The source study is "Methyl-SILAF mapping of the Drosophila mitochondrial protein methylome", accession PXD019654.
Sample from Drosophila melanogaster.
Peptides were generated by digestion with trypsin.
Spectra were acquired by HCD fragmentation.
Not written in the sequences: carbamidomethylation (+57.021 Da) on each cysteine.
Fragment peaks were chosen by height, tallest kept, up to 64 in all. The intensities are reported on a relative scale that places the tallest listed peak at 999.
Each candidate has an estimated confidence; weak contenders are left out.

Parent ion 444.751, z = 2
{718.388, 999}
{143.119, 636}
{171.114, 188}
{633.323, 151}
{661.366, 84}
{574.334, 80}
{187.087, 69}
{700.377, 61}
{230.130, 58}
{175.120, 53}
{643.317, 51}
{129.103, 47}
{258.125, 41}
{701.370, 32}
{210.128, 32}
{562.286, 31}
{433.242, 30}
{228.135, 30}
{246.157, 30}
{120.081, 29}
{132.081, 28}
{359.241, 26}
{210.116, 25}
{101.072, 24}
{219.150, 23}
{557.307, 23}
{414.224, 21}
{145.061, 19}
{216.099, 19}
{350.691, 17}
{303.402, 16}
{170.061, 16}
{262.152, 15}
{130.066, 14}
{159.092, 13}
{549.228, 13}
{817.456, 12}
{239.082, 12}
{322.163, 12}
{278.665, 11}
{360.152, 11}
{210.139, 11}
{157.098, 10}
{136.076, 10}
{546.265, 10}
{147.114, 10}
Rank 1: AVGSQSLAR
P(correct): 0.99
Mods: none; Elemental formula: C36H65N13O13; Theoretical neutral mass: 887.4825 Da; Matched intensity: 76%; Bond coverage: 7 of 8; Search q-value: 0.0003; Precursor neutral mass: 887.487 Da
Peak assignments:
- 101.072: Imm-Q
- 129.103: int(VG-CO)
- 143.119: a2
- 145.061: int(GS)
- 157.098: int(VG)
- 171.114: b2
- 175.120: y1
- 216.099: int(SQ)
- 228.135: b3
- 246.157: y2
- 278.665: y5-H2O++
- 350.691: y7-H2O++
- 359.241: y3
- 360.152: int(GSQS)
- 557.307: y5-NH3
- 574.334: y5
- 661.366: y6
- 700.377: y7-H2O
- 718.388: y7
- 817.456: y8